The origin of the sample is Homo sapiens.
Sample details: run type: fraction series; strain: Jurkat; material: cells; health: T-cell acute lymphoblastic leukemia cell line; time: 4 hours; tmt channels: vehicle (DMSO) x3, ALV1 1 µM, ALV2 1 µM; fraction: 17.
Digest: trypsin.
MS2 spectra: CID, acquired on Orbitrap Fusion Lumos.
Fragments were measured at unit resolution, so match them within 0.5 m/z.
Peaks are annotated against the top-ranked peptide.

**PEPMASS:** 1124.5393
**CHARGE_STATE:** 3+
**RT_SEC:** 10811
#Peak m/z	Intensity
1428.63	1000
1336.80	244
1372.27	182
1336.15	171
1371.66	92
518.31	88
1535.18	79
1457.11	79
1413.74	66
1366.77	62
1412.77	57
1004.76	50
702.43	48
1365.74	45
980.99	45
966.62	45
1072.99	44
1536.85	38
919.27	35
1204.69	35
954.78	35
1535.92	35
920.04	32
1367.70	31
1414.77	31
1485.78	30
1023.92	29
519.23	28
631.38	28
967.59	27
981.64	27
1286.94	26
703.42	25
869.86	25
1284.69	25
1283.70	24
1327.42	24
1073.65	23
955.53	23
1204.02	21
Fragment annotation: {"y(6)": 518.31, "y(6) iso1": 519.23, "y(7)": 631.38, "y(8)": 702.43, "y(8) iso1": 703.42, "b(15)(2+)": 954.78, "b(6)": 966.62, "b(6) iso1": 967.59, "b(9)": 1283.70, "b(9) iso1": 1284.69, "y(15)": 1365.74, "b(10)": 1412.77, "y(17)": 1535.92, "y(17) iso1": 1536.85}
Sequence: (tmt)-C(cam)FSIDNPGYEPEVVAVHPGGDTVAIGGVDGN
Confidence: 90%
Alternative assignments: none
Theoretical neutral mass: 3370.5979 Da | Share of listed intensity explained: 18% | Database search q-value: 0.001 | Protein match: WD repeat-containing protein 1 (WDR1, O75083) | Taxon: Homo sapiens | Measured neutral mass: 3370.596 Da | Order not fixed by the main ion series: C1-N6, P7-Y9, P11-V14, H17-V23, G26-N31